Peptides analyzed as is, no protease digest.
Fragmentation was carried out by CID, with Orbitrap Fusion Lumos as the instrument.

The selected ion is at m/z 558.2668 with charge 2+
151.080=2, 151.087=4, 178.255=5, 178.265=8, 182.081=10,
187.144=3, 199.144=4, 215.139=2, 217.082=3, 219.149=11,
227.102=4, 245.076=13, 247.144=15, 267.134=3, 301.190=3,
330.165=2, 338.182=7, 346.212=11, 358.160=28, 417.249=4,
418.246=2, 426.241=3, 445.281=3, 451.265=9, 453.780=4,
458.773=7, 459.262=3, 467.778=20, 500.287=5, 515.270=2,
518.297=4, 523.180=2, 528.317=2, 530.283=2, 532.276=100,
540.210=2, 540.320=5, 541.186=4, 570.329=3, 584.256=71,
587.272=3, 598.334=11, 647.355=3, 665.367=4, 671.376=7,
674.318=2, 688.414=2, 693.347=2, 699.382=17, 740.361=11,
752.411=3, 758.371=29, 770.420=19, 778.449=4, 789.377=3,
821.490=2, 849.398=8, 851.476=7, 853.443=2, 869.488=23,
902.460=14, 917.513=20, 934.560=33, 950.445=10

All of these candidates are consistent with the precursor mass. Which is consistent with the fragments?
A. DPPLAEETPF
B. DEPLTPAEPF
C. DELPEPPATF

Choice C, DELPEPPATF. Looking at matched b and y ions, we get 1 for A, 2 for B and 8 for C.

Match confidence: 0.99
Ions assigned: {"a2": 217.082, "int. PE": 227.102, "b2": 245.076, "y2": 267.134, "a3": 330.165, "b3": 358.160, "y5": 532.276, "b5": 584.256, "y7-H2O": 740.361, "y7": 758.371, "b8": 849.398, "y8-H2O": 853.443, "b9": 950.445}
Looks chimeric with: VFVATFLRY [z=2] - y1 182.081, b2 247.144, y2 338.182, b3 346.212, b4 417.249, y3 451.265, b5 518.297, y4 598.334, b6 665.367, y5 699.382, y6 770.420, b7 778.449, y7 869.488